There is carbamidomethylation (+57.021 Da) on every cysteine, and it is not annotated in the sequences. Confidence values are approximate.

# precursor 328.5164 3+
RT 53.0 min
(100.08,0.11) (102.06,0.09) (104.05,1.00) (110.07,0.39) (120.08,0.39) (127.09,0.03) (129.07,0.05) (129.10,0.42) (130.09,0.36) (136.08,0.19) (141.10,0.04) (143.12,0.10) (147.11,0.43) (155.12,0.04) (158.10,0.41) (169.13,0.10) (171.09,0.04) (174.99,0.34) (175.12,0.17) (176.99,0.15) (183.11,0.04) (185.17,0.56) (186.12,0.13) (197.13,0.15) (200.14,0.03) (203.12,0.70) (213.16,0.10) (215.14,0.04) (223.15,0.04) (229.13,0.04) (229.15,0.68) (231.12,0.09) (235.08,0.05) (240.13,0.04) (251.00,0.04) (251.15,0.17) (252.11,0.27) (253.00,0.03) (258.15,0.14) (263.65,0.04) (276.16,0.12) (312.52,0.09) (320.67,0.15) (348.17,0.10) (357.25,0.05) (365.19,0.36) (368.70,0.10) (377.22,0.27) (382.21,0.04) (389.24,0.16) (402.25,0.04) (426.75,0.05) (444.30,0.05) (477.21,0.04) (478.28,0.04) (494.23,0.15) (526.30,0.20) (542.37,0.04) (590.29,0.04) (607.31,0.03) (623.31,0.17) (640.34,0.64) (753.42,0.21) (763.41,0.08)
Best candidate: MVINHLEK - 98%
Modified residues: none; Chemical formula: C43H74N12O12S; Theoretical neutral mass: 982.5270 Da; Mass error: +0.4 ppm; Explained intensity: 65%; Bonds covered: 7 of 7; Measured neutral mass: 982.527 Da; Stretches of unproven order: none
Marked peaks:
- immonium E, 102.06
- immonium M, 104.05
- immonium H, 110.07
- y1-H2O, 129.10
- y1-NH3, 130.09
- y1, 147.11
- internal-VI-CO, 185.17
- a2, 203.12
- internal-VI, 213.16
- internal-HL-CO, 223.15
- b2, 231.12
- internal-HL, 251.15
- internal-NH, 252.11
- y2-H2O, 258.15
- y4++, 263.65
- y2, 276.16
- y5++, 320.67
- internal-INH, 365.19
- y6-NH3++, 368.70
- y6++, 377.22
- y3, 389.24
- y7++, 426.75
- internal-INHL, 478.28
- internal-NHLE, 494.23
- y4, 526.30
- y5-NH3, 623.31
- y5, 640.34
- y6, 753.42

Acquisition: Proteolysis: trypsin. Fragment spectra were generated by HCD and measured on Q Exactive.